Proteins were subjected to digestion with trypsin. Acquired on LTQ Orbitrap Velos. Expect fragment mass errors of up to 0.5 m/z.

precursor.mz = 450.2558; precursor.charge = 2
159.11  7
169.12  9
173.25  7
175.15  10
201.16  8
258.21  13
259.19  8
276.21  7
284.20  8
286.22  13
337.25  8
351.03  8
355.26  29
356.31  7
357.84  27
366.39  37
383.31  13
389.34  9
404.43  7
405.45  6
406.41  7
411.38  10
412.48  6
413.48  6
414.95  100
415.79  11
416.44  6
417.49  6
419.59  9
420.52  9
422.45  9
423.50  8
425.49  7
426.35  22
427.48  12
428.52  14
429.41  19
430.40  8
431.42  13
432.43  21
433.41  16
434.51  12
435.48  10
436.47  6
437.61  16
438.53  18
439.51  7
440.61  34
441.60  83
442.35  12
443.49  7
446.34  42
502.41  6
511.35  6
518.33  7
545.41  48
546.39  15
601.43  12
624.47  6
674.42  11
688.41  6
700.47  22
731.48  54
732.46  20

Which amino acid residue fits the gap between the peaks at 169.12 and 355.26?
Subtraction gives 186.14, which matches the residue mass of tryptophan (W) (186.08).

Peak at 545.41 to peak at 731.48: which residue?
Observed difference: 186.07. Matching residue: tryptophan (W). Residue mass: 186.08.

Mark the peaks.
W immonium	159.11
b2	169.12
y1	175.15
y2-H2O	258.21
y2	276.21
b3-H2O	337.25
b3	355.26
b3 iso1	356.31
y6^2+	366.39
y3	389.34
y7^2+	414.95
parent-H2O^2+	441.60
y4	446.34
b5	511.35
y5	545.41
y5 iso1	546.39
b6	624.47
y6	731.48
y6 iso1	732.46

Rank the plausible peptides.
APWVGITR
ID confidence: 99%

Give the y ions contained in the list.
y1, y2, y3, y4, y5, y6 and y7.